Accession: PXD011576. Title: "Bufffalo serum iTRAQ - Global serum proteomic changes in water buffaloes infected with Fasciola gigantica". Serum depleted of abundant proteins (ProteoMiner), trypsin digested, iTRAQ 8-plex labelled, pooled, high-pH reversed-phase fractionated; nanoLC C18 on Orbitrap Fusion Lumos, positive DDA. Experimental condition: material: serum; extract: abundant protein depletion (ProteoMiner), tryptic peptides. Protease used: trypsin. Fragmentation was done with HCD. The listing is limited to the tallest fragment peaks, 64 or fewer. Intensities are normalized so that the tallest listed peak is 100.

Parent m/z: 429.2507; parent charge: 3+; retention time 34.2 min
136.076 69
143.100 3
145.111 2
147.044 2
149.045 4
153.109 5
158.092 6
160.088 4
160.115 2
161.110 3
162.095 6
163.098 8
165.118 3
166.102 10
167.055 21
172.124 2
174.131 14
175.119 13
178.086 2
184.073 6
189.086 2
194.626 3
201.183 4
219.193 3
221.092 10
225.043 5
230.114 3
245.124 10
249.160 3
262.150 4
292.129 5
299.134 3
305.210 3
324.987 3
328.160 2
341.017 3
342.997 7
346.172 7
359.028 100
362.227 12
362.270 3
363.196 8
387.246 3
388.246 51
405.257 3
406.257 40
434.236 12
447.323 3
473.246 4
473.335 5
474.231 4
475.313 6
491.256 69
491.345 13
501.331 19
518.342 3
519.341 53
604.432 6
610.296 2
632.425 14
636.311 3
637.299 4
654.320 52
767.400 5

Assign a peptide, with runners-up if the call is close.
[iTRAQ8plex]-TLIYGATSR (prob. 99%)

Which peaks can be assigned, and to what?
mz,ion
491.256,y5+
136.076,immonium Y
519.341,b2+
654.320,y6+
406.257,b1+
501.331,b2-H2O+
632.425,b3+
491.345,a2+
175.119,y1+
434.236,y4+
221.092,YG internal
245.124,y2-NH3+
363.196,y3+
346.172,y3-NH3+
158.092,y1-NH3+
604.432,a3+
767.400,y7+
292.129,YGA internal
262.150,y2+
637.299,y6-NH3+
473.246,y5-H2O+
474.231,y5-NH3+
636.311,y6-H2O+
305.210,intact tag
230.114,GAT internal
189.086,TS internal

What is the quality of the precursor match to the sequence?
From the calculated m/z, 429.2521, an error of -3.2 ppm follows.

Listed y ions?
y1, y2, y3, y4, y5, y6 and y7.